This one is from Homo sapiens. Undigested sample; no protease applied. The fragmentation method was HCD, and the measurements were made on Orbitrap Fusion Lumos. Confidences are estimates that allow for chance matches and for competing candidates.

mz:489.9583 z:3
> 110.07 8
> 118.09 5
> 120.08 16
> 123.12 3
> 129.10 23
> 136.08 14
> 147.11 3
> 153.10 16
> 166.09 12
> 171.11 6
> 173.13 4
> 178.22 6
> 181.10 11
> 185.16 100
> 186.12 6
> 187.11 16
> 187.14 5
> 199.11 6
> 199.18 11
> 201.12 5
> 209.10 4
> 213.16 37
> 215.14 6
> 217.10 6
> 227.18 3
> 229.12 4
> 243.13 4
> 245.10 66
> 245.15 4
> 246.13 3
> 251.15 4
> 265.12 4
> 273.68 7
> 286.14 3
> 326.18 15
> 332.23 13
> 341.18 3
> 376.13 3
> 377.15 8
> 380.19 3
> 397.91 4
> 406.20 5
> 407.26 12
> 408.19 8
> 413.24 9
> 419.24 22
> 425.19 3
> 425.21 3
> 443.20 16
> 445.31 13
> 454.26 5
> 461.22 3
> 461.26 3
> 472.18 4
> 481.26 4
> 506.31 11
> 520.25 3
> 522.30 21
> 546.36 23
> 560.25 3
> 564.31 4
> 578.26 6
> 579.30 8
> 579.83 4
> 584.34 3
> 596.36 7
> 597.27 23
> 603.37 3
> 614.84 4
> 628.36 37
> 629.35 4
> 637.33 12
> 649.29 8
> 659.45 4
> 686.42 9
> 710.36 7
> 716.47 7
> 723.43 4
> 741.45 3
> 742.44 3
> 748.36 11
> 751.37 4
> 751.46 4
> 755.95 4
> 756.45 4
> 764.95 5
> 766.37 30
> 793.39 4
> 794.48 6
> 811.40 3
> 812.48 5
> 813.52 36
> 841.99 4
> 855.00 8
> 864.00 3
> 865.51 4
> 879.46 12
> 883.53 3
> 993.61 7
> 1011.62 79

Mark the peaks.
- a2, 185.16
- y10, 1011.62
- y12++, 628.36
- b2, 213.16
- y8, 813.52
- int. PM[+15.9949]PTPG, 597.27
- y5, 546.36
- y1-H2O, 129.10
- y12+++, 419.24
- int. PM[+15.9949]PT, 443.20
- y4, 445.31
- y3, 332.23
- y8++, 407.26
- y10++, 506.31
- y12-CH4SO++, 596.36
- y7, 716.47
- y10-H2O, 993.61
- y5++, 273.68
- y11++, 579.83
- y6, 659.45
- y1, 147.11

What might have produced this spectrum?
LVPM[+15.9949]PTPGLTLGKK
Confidence: 0.99
Close rivals: -